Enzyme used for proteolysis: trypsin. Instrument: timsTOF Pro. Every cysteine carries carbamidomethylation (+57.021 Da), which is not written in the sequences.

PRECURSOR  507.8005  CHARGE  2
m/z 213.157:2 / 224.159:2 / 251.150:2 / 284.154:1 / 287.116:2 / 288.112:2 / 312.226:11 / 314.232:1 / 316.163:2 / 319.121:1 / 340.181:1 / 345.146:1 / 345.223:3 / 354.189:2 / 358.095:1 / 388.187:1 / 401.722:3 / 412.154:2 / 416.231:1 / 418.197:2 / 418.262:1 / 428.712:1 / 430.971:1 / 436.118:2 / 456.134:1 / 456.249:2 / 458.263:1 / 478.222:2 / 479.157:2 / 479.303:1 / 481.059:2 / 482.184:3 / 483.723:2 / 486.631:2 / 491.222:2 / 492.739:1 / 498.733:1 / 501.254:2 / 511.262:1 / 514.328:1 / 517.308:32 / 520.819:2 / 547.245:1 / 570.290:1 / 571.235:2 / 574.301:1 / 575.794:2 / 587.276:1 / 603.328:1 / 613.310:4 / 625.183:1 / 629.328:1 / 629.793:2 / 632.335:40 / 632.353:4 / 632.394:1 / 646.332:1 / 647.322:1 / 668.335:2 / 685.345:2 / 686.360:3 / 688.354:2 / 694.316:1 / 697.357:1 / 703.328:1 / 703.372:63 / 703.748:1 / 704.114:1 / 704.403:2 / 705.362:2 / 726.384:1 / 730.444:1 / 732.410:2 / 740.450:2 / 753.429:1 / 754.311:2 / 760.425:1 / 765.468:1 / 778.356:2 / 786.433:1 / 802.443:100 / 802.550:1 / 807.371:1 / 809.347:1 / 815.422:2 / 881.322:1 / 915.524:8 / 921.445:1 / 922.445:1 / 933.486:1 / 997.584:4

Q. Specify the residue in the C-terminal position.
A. R, arginine.

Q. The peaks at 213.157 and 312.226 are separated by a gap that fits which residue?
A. A difference of 99.069 is observed; it matches valine (V), residue mass 99.068.

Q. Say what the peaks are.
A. y3 +GIR (345.223) | y5 +TA (517.308) | y6 +D (632.335) | y7 +A (703.372) | y8 +V (802.443) | y8++ (401.722) | y9 +L (915.524) | y9++ (458.263) | b2 +VL (213.157) | b3 +V (312.226)

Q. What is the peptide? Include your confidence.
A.
1) VLVADTAGIR, probability 0.99

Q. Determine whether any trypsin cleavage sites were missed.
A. There are none.

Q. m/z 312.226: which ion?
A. Identity of m/z 312.226: b3 - the first 3 residues (VLV), charge 1+.

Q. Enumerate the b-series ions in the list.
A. b2 and b3.